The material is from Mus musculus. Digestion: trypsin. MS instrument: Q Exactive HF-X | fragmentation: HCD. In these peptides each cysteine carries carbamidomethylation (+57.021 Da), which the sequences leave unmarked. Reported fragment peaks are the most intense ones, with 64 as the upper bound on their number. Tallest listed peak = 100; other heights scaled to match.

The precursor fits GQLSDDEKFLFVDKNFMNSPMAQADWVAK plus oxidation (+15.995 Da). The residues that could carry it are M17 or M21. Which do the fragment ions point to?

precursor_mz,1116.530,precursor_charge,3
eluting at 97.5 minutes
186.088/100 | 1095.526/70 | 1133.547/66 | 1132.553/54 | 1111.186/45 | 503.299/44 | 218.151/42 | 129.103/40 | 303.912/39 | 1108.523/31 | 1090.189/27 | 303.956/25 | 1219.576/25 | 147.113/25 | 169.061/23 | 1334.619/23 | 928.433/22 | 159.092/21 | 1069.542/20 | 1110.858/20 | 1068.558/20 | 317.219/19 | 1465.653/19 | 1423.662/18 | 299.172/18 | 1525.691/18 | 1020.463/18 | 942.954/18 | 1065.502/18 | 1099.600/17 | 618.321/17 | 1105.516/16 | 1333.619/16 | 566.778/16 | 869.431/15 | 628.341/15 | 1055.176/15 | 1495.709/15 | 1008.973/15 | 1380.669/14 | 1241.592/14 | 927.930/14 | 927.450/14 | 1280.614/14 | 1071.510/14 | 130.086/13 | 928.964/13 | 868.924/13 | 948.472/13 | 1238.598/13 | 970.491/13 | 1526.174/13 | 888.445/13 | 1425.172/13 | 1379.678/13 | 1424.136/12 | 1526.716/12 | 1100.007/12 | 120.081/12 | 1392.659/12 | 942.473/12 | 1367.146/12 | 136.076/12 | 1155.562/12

The location is M21: GQLSDDEKFLFVDKNFMNSPM[Oxidation]AQADWVAK. Ion(s) b19++ at 1108.523, y10 at 1132.553 and y11 at 1219.576: match for M21, no match for M17.

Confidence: 99%
Peaks accounted for: 120.08 F immonium; 129.10 y1-H2O; 130.09 y1-NH3; 147.11 y1; 159.09 W immonium; 169.06 b2-NH3; 186.09 b2; 218.15 y2; 299.17 b3; 317.22 y3; 503.30 y4; 566.78 y10++; 618.32 y5; 868.92 b15++; 869.43 b15++ isotope; 888.45 y8; 927.45 y16++; 942.47 b16++; 1020.46 b9; 1100.01 b19-NH3++; 1108.52 b19++; 1110.86 parent-NH3+++; 1111.19 parent-NH3+++ isotope; 1132.55 y10; 1133.55 b10; 1155.56 y20-H2O++; 1219.58 y11; 1280.61 b11; 1333.62 y12; 1334.62 y12 isotope; 1379.68 b12